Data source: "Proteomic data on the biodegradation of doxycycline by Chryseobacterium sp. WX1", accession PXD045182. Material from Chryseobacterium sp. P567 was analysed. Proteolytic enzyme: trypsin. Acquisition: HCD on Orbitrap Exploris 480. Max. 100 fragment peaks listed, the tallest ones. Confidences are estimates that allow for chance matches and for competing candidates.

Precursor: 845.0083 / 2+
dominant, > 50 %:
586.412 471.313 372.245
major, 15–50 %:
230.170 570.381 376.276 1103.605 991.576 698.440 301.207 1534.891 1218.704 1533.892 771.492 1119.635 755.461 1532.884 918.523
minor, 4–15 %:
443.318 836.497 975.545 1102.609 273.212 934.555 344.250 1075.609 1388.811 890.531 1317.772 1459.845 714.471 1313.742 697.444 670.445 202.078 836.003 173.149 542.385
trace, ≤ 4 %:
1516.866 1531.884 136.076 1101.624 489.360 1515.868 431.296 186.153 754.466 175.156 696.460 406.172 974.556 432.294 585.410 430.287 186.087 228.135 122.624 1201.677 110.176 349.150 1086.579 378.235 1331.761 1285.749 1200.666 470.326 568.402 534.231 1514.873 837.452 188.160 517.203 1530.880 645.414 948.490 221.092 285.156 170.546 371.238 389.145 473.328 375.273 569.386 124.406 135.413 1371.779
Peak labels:
| m/z | ion |
|---|---|
| 376.276 | y1 |
| 489.360 | y2 |
| 586.412 | y3 |
| 714.471 | y4 |
| 771.492 | y5 |
| 934.555 | y6 |
| 991.576 | y7 |
| 1119.635 | y8 |
| 1218.704 | y9 |
| 1317.772 | y10 |
| 1388.811 | y11 |
| 301.207 | b1 |
| 372.245 | b2 |
| 471.313 | b3 |
| 570.381 | b4 |
| 698.440 | b5 |
| 755.461 | b6 |
| 918.523 | b7 |
| 975.545 | b8 |
| 1103.605 | b9 |
| 1200.666 | b10 |
| 1313.742 | b11 |
| 568.402 | y3-H2O |
| 569.386 | y3-NH3 |
| 696.460 | y4-H2O |
| 697.444 | y4-NH3 |
| 754.466 | y5-NH3 |
| 974.556 | y7-NH3 |
| 1102.609 | y8-NH3 |
| 1201.677 | y9-NH3 |
| 1371.779 | y11-NH3 |
| 1086.579 | b9-NH3 |
| 273.212 | a1 |
| 344.250 | a2 |
| 443.318 | a3 |
| 542.385 | a4 |
| 670.445 | a5 |
| 890.531 | a7 |
| 1075.609 | a9 |
| 1285.749 | a11 |
| 836.003 | p-H2O++ |
| 836.497 | p-NH3++ |
| 186.087 | int QG |
| 221.092 | int GY |
| 228.135 | int VQ |
| 285.156 | int VQG |
| 349.150 | int QGY |
| 406.172 | int QGYG |
| 136.076 | immonium Y |
| 230.170 | whole tag |
Leading candidate: [TMT6plex]-AAVVQGYGQPLK[TMT6plex]
Estimated confidence: 0.99
PTMs: a TMT 6/10/11-plex tag on the N-terminus and a TMT 6/10/11-plex tag on K12 | Molecular formula: C72[13C]8H131N17[15N]2O20 | Calculated monoisotopic mass: 1688.0027 Da | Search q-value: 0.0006 | Neutral mass: 1688.002 Da | Order taken from the database: none